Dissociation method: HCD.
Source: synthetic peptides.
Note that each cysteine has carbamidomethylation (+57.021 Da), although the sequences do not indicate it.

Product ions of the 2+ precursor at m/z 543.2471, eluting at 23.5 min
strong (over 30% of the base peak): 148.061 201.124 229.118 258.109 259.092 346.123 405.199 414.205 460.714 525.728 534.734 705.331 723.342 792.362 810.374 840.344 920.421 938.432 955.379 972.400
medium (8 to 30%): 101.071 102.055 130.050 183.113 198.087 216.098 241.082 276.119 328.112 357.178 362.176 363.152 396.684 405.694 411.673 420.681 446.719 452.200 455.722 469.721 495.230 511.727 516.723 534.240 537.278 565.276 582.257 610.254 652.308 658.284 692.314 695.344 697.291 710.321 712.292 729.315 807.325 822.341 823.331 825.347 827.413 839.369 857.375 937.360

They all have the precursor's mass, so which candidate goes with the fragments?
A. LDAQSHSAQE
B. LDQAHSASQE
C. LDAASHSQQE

Choose B, LDQAHSASQE. The counts of b and y ions that match are 11 for A, 17 for B and 9 for C.

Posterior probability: 99%
Explained peaks: y1 148.061, y2 276.119, y3 363.152, y6 658.284, y7 729.315, y8 857.375, y9 972.400, b2 229.118, b3 357.178, b5 565.276, b6 652.308, b7 723.342, b7++ 362.176, b8 810.374, b8++ 405.694, b9 938.432, b9++ 469.721, y1-H2O 130.050, y2-H2O 258.109, y2-NH3 259.092, y3-NH3 346.123, y7-NH3 712.292, y8-H2O 839.369, y8-NH3 840.344, y8-NH3++ 420.681, y9-NH3 955.379, b7-H2O 705.331, b8-H2O 792.362, b8-H2O++ 396.684, b9-H2O 920.421, b9-H2O++ 460.714, a2 201.124, a5 537.278, a7 695.344, precursor-H2O++ 534.240, precursor-NH3++ 534.734, int SQ-H2O 198.087, int SQ 216.098, imm Q 101.071, imm E 102.055